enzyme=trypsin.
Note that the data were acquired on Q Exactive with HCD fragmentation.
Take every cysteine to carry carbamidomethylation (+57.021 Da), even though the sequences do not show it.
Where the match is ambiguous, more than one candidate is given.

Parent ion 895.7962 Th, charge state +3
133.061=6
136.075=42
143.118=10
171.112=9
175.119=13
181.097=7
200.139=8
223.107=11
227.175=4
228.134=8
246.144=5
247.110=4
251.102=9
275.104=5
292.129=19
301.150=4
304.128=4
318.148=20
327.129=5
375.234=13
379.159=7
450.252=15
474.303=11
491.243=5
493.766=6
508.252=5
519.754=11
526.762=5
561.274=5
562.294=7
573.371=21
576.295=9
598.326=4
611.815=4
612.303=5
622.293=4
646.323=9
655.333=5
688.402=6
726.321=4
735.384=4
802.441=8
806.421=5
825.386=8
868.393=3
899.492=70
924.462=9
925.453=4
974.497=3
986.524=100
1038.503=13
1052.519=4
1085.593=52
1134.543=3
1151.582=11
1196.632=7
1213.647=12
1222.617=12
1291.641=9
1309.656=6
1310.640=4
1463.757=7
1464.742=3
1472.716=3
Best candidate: AVM[Oxidation]VN[Deamidated]GHVVNIASYQVSPNDVVSIR (highly likely, 95%)
Elemental formula: C116H189N33O38S | Mass error: +2.8 ppm | Share of listed intensity explained: 85% | Order not shown by the fragments: A1-V2, V4-H7, S23-I24
Marked peaks: {"immonium Y": 136.075, "a2": 143.118, "b2": 171.112, "y1": 175.119, "int(NI-CO)": 200.139, "int(SY-CO)": 223.107, "int(NI)": 228.134, "int(VM[Oxidation])": 247.110, "int(SY)": 251.102, "int(YQ)": 292.129, "b3": 318.148, "int(PND)": 327.129, "y3": 375.234, "int(SYQ)": 379.159, "y8++": 450.252, "y4": 474.303, "y9++": 493.766, "b10++": 519.754, "y5": 573.371, "b11++": 576.295, "y11-H2O++": 598.326, "b12++": 611.815, "b13-H2O++": 646.323, "b13++": 655.333, "y6": 688.402, "b7": 726.321, "y7": 802.441, "b8": 825.386, "y8": 899.492, "b9": 924.462, "y9": 986.524, "b10": 1038.503, "y10": 1085.593, "b11": 1151.582, "y11-NH3": 1196.632, "y11": 1213.647, "b12": 1222.617, "b13-H2O": 1291.641, "b13": 1309.656, "y13": 1463.757, "b14": 1472.716}